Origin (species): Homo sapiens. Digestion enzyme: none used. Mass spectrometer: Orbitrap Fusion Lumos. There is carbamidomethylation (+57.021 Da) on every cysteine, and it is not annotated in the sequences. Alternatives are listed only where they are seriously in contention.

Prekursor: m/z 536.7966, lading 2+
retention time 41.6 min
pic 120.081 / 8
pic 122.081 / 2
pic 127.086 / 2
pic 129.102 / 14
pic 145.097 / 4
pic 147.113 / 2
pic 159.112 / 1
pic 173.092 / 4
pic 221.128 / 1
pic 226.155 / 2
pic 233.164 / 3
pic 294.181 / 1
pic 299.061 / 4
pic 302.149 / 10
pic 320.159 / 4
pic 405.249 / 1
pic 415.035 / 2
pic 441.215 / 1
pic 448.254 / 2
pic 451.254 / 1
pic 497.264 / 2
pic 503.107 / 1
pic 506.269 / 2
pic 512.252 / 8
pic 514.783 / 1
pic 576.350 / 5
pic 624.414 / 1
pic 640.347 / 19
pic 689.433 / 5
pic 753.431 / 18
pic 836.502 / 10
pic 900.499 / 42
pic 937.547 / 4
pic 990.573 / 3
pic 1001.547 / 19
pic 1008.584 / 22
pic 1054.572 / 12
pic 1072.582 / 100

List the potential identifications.
ATFIKAM[Oxidation]FK
Reliability: 99%
Close rivals: none found

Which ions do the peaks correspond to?
ion	m/z
precursor	1072.582
y7	900.499
y5	640.347
y8	1001.547
y6	753.431
y1-H2O	129.102
b3-H2O	302.149
y7-CH4SO	836.502
y4	512.252
imm. F	120.081
y5-CH4SO	576.350
y6-CH4SO	689.433
b2	173.092
a2	145.097
b3	320.159
y8-CH4SO	937.547
y4-CH4SO	448.254
y1	147.113
y2	294.181
y3	441.215

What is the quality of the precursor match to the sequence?
The theoretical m/z is 536.7966, which gives an error of 0.0 ppm.

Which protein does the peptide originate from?
Abnormal spindle-like microcephaly-associated protein (ASPM, Q8IZT6), residues 2120 to 2128.

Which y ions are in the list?
y1, y2, y3, y4, y5, y6, y7 and y8.

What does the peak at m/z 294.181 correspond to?
The m/z 294.181 peak is y2, meaning the last 2 residues (FK), charge 1+.